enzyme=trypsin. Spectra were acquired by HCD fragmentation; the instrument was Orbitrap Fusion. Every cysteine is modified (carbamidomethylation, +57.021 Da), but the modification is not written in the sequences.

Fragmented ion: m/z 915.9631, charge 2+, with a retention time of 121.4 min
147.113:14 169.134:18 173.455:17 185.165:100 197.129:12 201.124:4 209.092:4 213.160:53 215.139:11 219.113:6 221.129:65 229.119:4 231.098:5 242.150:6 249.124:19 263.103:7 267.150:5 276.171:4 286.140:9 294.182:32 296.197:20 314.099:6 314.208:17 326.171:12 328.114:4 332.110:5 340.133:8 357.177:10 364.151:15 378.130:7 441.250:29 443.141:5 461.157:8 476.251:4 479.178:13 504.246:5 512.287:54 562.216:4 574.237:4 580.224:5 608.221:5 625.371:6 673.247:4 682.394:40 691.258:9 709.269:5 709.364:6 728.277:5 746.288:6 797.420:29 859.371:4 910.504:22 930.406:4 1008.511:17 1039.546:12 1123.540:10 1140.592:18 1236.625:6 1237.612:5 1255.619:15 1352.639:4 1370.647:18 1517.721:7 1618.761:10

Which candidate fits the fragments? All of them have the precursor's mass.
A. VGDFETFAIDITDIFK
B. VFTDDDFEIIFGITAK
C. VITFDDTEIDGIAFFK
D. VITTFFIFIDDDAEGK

C
Number of matched b and y ions: 2 for A, 1 for B, 16 for C and 5 for D.

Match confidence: 99%
Assigned peaks: 147.113 y1, 185.165 a2, 197.129 internal IT-H2O, 201.124 internal ID-CO, 213.160 b2, 215.139 internal IT, 219.113 internal AF, 221.129 internal TF-CO, 229.119 internal ID, 231.098 internal TE, 242.150 internal GIA, 249.124 internal TF, 263.103 internal FD, 276.171 y2-H2O, 286.140 internal IDG, 294.182 y2, 296.197 b3-H2O, 314.099 internal DDT-H2O, 314.208 b3, 332.110 internal DDT, 357.177 internal DGIA, 364.151 internal TFD, 378.130 internal FDD, 441.250 y3, 479.178 internal TFDD, 512.287 y4, 625.371 y5, 682.394 y6, 797.420 y7, 910.504 y8, 1039.546 y9, 1140.592 y10, 1237.612 y11-H2O, 1255.619 y11, 1352.639 y12-H2O, 1370.647 y12, 1517.721 y13, 1618.761 y14